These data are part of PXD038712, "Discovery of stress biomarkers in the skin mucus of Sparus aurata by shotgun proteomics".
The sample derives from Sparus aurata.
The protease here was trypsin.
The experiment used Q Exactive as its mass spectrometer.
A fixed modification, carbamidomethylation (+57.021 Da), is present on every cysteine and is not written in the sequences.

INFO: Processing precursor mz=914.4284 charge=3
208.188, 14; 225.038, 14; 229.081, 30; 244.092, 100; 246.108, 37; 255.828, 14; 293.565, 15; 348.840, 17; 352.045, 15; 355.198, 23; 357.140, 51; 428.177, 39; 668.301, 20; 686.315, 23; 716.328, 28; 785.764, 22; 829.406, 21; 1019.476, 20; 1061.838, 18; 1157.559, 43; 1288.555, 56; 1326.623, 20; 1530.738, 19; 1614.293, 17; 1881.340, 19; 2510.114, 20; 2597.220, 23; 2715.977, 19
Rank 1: (+42.01)-ADQAPSVAMEAVLKPSCDLPEDMPK
Confidence in the match: 90%
Modifications: acetylation on the N-terminus | Monoisotopic mass: 2740.2758 Da | Error: -4.5 ppm | Intensity explained: 38% | From protein: deoxyhypusine synthase (DHPS, A0A671WRX9) | Protein's organism: Sparus aurata | Observed mass: 2740.263 Da | Order not shown by the fragments: A1-D2, P5-K14, P15-D18, P20-K25
Ions assigned: y6 = 716.328 | y7 +L = 829.406 | y11 = 1288.555 | y21^2+ = 1157.559 | b2 +(+42.01)-AD = 229.081 | b3 +Q = 357.140 | b4 +A = 428.177 | internal APSV = 355.198